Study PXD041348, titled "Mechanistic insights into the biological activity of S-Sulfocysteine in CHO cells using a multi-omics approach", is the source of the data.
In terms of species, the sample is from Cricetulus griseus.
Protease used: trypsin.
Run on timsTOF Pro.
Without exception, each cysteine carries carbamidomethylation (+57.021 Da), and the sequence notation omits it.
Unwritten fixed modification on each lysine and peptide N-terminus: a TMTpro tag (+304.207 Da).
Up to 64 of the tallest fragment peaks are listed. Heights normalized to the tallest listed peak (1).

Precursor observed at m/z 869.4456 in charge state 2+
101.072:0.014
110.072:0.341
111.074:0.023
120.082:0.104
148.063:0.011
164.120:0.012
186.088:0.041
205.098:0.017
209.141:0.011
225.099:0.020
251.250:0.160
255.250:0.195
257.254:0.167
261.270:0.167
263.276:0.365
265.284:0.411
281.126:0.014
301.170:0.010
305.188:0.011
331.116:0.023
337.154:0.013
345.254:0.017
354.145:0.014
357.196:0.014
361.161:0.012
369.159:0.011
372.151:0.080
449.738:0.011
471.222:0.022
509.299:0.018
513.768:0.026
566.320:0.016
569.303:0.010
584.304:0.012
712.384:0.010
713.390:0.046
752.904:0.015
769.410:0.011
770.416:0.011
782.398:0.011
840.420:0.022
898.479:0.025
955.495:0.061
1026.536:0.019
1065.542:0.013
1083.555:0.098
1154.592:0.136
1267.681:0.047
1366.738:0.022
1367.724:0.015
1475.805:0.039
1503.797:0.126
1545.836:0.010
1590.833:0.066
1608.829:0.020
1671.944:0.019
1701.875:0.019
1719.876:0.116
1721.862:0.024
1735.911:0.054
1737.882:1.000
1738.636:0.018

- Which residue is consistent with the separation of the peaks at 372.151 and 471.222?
  The residue mass of valine (V) is 99.068, which matches the gap of 99.071.

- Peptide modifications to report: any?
  No, there is none to report.

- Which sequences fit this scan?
  1. GFGFGQGAGALVHSE (0.99)

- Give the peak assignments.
  101.07 imm(Q)
110.07 imm(H)
111.07 imm(H) isotope
120.08 imm(F)
148.06 y1+
186.09 GAG internal
354.15 y3-H2O+
372.15 y3+
471.22 y4+
509.30 b2+
566.32 b3+
584.30 y5+
713.39 b4+
770.42 b5+
840.42 y9+
898.48 b6+
955.50 b7+
1026.54 b8+
1065.54 b9-H2O+
1083.56 b9+
1154.59 b10+
1267.68 b11+
1366.74 b12+
1475.81 a13+
1503.80 b13+
1590.83 b14+
1737.88 p+

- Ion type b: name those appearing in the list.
  b2, b3, b4, b5, b6, b7, b8, b9, b10, b11, b12, b13 and b14.

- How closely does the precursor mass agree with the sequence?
  Calculated m/z 869.4476 implies an error of -2.3 ppm.